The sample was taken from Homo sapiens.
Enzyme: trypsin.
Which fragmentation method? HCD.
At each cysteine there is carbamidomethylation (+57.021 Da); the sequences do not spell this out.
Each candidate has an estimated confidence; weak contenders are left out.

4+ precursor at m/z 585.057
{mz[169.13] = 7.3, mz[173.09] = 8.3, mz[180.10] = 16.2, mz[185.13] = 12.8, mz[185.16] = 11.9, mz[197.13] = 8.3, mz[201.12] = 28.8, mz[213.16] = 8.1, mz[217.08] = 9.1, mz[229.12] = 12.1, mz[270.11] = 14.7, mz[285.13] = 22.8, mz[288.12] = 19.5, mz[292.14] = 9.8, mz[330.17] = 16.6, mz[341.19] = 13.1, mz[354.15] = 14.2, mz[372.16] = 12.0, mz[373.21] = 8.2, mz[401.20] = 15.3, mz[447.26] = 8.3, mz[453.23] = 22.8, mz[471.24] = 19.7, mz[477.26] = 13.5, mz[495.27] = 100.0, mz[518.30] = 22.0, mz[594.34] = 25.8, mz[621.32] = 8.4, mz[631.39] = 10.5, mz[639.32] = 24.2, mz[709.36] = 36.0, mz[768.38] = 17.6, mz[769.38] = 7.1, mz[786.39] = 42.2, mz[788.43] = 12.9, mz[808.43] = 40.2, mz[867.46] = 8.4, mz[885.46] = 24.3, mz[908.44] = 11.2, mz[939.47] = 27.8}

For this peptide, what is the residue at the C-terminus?
Lysine, symbol K.

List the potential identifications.
FHSVPAFVLATDLMVDVPGHGK (prob. 99%)

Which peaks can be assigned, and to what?
169.13 is internal VP-CO | 173.09 is internal AT | 185.13 is internal LA | 185.16 is internal VL-CO | 197.13 is internal VP | 201.12 is internal DL-CO | 213.16 is internal VL | 217.08 is internal TD | 229.12 is internal DL | 270.11 is internal ATD-H2O | 285.13 is b2 | 288.12 is internal ATD | 292.14 is internal PGH | 330.17 is internal TDL | 341.19 is y3 | 354.15 is b3-H2O | 372.16 is b3 | 401.20 is internal LATD | 453.23 is b4-H2O | 471.24 is b4 | 495.27 is y5 | 594.34 is y6 | 621.32 is b6-H2O | 639.32 is b6 | 709.36 is y7 | 768.38 is b7-H2O | 786.39 is b7 | 808.43 is y8 | 867.46 is b8-H2O | 885.46 is b8 | 939.47 is y9

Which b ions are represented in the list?
b2, b3, b4, b6, b7 and b8.

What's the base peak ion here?
The ion y5 gives the peak at m/z 495.27; it corresponds to the last 5 residues (PGHGK), charge 1+.